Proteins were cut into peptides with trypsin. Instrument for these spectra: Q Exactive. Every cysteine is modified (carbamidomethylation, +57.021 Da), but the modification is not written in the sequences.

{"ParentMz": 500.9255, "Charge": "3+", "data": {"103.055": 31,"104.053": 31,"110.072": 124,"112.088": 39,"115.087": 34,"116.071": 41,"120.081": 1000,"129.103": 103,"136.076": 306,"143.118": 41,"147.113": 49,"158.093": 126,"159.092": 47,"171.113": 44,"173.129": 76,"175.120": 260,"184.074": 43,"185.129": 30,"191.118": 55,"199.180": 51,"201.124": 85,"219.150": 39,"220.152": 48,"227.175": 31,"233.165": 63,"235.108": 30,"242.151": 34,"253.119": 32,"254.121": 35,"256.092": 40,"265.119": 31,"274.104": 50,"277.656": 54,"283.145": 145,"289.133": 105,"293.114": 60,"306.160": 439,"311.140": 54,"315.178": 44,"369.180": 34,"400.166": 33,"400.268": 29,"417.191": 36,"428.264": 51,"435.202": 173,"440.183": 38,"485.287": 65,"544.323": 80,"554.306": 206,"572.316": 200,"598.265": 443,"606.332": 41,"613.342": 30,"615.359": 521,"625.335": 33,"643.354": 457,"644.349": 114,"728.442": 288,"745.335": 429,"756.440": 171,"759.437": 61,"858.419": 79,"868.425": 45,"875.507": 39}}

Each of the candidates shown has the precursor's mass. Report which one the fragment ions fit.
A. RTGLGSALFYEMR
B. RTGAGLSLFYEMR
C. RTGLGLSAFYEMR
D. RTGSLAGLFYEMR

The peptide is RTGLGSALFYEMR (A). Matched b and y fragment ions: 13 for A, 10 for B, 10 for C and 10 for D.

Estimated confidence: almost certain, 99%
Peak labels: 175.120 is y1+, 306.160 is y2+, 435.202 is y3+, 598.265 is y4+, 745.335 is y5+, 858.419 is y6+, 315.178 is b3+, 158.093 is b3++, 428.264 is b4+, 485.287 is b5+, 572.316 is b6+, 643.354 is b7+, 756.440 is b8+, 289.133 is y2-NH3+, 417.191 is y3-H2O+, 554.306 is b6-H2O+, 277.656 is b6-H2O++, 625.335 is b7-H2O+, 400.268 is a4+, 544.323 is a6+, 615.359 is a7+, 728.442 is a8+, 143.118 is int. GL-CO, 171.113 is int. GL, 185.129 is int. AL, 265.119 is int. YE-CO, 283.145 is int. FY-CO, 293.114 is int. YE, 311.140 is int. FY, 440.183 is int. FYE, 104.053 is imm(M), 112.088 is imm(R-NH3), 120.081 is imm(F), 136.076 is imm(Y)